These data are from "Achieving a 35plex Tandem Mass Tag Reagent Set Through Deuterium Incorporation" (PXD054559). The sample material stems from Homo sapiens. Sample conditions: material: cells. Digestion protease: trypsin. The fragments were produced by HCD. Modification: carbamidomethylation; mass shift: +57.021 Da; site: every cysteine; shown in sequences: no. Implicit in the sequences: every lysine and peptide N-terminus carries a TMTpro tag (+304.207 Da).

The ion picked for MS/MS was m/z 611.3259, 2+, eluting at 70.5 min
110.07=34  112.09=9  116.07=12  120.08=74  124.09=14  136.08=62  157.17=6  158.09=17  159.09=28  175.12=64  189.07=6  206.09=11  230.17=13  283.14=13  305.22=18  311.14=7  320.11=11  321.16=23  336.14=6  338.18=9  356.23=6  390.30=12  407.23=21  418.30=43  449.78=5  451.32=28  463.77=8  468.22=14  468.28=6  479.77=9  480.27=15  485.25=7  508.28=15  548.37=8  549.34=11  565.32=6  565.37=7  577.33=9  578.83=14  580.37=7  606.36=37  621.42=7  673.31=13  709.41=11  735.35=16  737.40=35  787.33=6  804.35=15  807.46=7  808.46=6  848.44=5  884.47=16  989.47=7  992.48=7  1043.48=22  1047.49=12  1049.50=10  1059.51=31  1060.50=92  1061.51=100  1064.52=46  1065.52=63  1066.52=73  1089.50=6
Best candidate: LMGMFYR
Match probability: 99%
Also possible: none close
Modifications: only the fixed ones
Elemental formula: C50[13C]7H89N11[15N]2O12S2
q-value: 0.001
Protein: Flap endonuclease 1 (FEN1, P39748)
Location: 64-70
Species: Homo sapiens
Neutral mass: 1220.637 Da
Order not shown by the fragments: none
Labelled peaks:
175.12,y1
338.18,y2
485.25,y3
673.31,y5
804.35,y6
418.30,b1
549.34,b2
606.36,b3
737.40,b4
884.47,b5
158.09,y1-NH3
321.16,y2-NH3
468.22,y3-NH3
787.33,y6-NH3
390.30,a1
709.41,a4
320.11,internal-MGM
336.14,internal-GMF
112.09,imm. R-NH3
120.08,imm. F
136.08,imm. Y
305.22,tag ion